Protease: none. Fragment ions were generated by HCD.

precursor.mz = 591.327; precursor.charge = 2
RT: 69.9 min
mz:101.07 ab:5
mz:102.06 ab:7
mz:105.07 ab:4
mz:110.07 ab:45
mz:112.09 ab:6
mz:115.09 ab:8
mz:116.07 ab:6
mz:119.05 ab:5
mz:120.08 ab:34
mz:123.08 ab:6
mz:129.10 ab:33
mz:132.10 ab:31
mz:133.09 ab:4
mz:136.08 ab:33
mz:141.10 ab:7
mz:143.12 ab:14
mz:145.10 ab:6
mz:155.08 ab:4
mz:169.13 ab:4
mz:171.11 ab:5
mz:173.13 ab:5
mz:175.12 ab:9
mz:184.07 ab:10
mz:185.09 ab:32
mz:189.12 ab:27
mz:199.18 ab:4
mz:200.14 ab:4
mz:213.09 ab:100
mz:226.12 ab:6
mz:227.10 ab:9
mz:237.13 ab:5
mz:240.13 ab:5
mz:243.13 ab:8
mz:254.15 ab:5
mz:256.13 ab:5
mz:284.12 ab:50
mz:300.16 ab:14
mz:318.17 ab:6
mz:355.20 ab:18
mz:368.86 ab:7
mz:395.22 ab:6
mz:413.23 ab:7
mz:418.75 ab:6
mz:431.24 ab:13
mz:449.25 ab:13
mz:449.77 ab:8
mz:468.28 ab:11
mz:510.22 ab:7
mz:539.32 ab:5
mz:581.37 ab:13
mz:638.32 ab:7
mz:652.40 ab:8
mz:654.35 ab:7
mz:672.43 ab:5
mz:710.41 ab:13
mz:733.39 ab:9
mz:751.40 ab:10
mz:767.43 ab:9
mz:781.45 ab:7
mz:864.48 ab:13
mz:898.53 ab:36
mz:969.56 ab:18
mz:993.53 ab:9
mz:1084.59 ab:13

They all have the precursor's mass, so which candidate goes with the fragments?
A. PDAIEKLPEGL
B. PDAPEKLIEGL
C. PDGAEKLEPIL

PDAPEKLIEGL (B). Matched b and y ions by option: 13 for A, 15 for B and 4 for C.

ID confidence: almost certain, 99%
Fragment assignments: 102.06 = immonium E; 132.10 = y1; 171.11 = y2-H2O; 185.09 = a2; 189.12 = y2; 213.09 = b2; 227.10 = PE internal; 243.13 = IE internal; 256.13 = a3; 284.12 = b3; 300.16 = y3-H2O; 318.17 = y3; 355.20 = PEK internal; 449.77 = y8^2; 468.28 = PEKL internal; 510.22 = b5; 581.37 = PEKLI internal; 638.32 = b6; 672.43 = y6; 710.41 = PEKLIE internal; 733.39 = b7-H2O; 751.40 = b7; 864.48 = b8; 898.53 = y8; 969.56 = y9; 993.53 = b9; 1084.59 = y10